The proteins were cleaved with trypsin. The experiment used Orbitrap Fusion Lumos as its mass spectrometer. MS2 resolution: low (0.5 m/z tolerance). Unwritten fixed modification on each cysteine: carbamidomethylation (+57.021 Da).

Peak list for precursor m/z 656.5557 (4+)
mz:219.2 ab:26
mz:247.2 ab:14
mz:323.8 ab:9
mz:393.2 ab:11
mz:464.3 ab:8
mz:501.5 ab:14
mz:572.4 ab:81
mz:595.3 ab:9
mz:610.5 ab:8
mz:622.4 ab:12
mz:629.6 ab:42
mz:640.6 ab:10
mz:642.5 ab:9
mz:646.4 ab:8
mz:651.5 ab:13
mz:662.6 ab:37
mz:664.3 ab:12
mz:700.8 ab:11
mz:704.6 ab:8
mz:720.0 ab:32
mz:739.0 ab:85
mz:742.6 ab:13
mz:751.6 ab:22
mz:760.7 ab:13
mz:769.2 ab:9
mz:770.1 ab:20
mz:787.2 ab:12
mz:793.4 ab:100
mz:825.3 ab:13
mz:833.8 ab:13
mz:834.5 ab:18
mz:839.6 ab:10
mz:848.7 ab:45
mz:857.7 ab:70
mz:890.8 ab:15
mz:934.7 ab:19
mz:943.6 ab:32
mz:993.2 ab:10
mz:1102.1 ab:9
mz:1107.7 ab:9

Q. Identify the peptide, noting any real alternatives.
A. {"FVYGGDVGDPDAEPSRLSDAERDR": 0.99}

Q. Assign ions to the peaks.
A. 646.4: y5, 323.8: y5^2+, 651.5: y11^2+, 751.6: y13^2+, 501.5: y13^3+, 857.7: y15^2+, 572.4: y15^3+, 610.5: y16^3+, 943.6: y17^2+, 629.6: y17^3+, 993.2: y18^2+, 662.6: y18^3+, 700.8: y19^3+, 720.0: y20^3+, 1107.7: y21^2+, 739.0: y21^3+, 793.4: y22^3+, 247.2: b2, 742.6: y13-H2O^2+, 219.2: a2, 848.7: y7 or y15-H2O^2+

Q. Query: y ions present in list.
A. y5, y11, y13, y15, y16, y17, y18, y19, y20, y21 and y22.